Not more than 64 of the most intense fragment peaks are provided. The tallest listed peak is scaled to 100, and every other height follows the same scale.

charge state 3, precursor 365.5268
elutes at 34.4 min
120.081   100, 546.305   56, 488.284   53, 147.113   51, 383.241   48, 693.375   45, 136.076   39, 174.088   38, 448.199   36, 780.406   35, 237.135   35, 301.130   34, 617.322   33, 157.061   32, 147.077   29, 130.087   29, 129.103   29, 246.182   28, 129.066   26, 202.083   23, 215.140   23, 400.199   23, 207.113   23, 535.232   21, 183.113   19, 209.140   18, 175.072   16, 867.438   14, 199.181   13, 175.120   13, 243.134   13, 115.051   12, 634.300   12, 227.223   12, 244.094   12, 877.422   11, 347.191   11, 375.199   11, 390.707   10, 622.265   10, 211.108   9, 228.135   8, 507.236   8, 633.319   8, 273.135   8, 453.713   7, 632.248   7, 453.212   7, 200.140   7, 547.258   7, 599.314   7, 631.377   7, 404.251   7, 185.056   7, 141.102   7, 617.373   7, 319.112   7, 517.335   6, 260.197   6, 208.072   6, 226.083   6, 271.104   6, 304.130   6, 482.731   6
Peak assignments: [(147.113, "y1"), (246.182, "y2"), (383.241, "y3"), (546.305, "y4"), (693.375, "y5"), (347.191, "y5²⁺"), (780.406, "y6"), (390.707, "y6²⁺"), (867.438, "y7"), (228.135, "b2"), (129.103, "y1-H2O"), (130.087, "y1-NH3"), (482.731, "y8-NH3²⁺"), (211.108, "b2-NH3"), (200.140, "a2"), (400.199, "int(YHV)"), (448.199, "int(FYH)"), (535.232, "int(SFYH)"), (120.081, "F immonium"), (136.076, "Y immonium")]
Rank 1: INSSFYHVK 0.99
Modified residues: none
Formula: C51H75N13O14
Monoisotopic mass: 1093.5556 Da
Bonds covered: 7 of 8
Measured neutral mass: 1093.559 Da
Residues the ladder does not order: I1-N2

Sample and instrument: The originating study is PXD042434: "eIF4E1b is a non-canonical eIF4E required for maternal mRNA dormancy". The specimen is from Danio rerio. Enzymatic digestion was performed using trypsin. Fragmentation method: HCD.